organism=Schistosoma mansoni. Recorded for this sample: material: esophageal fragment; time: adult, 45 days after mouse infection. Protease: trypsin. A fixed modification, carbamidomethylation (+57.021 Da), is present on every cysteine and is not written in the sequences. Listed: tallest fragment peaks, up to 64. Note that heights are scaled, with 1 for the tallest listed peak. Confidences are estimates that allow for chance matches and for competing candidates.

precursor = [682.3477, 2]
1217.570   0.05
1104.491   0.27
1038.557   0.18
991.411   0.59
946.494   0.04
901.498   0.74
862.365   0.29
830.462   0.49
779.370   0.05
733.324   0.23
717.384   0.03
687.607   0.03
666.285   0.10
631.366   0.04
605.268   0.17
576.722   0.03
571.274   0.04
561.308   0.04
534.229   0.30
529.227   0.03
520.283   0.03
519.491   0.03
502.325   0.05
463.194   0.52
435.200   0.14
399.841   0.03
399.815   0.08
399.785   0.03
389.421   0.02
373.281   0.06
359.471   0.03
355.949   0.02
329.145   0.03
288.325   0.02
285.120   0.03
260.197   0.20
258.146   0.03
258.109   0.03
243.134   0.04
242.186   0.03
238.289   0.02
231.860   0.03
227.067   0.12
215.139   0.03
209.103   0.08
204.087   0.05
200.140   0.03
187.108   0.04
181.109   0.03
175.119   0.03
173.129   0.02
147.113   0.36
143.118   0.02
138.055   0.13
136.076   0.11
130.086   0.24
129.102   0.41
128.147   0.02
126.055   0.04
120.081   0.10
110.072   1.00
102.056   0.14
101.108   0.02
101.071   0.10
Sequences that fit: {"EN[Ammonia-loss]VHAAQEELLK": 0.70, "something else": 0.30}
Measured neutral mass: 1362.681 Da
Fragment annotation:
1217.570   0.05 b11+
1104.491   0.27 b10+
1038.557   0.18 y9+
991.411   0.59 b9+
946.494   0.04 ?
901.498   0.74 y8+
862.365   0.29 b8+
830.462   0.49 y7+
779.370   0.05 ?
733.324   0.23 b7+
717.384   0.03 ?
687.607   0.03 ?
666.285   0.10 ?
631.366   0.04 y5+
605.268   0.17 b6+
576.722   0.03 ?
571.274   0.04 ?
561.308   0.04 ?
534.229   0.30 b5+
529.227   0.03 ?
520.283   0.03 ?
519.491   0.03 ?
502.325   0.05 y4+
463.194   0.52 b4+
435.200   0.14 a4+
399.841   0.03 ?
399.815   0.08 ?
399.785   0.03 ?
389.421   0.02 ?
373.281   0.06 y3+
359.471   0.03 ?
355.949   0.02 ?
329.145   0.03 internal AQE
288.325   0.02 ?
285.120   0.03 ?
260.197   0.20 y2+
258.146   0.03 ?
258.109   0.03 internal QE
243.134   0.04 internal EL
242.186   0.03 y2-H2O+
238.289   0.02 ?
231.860   0.03 ?
227.067   0.12 b2+
215.139   0.03 internal EL-CO
209.103   0.08 internal HA
204.087   0.05 ?
200.140   0.03 ?
187.108   0.04 ?
181.109   0.03 internal HA-CO
175.119   0.03 ?
173.129   0.02 ?
147.113   0.36 y1+
143.118   0.02 ?
138.055   0.13 ?
136.076   0.11 ?
130.086   0.24 y1-NH3+
129.102   0.41 y1-H2O+
128.147   0.02 ?
126.055   0.04 ?
120.081   0.10 ?
110.072   1.00 immonium H
102.056   0.14 a1+
101.108   0.02 immonium K
101.071   0.10 immonium Q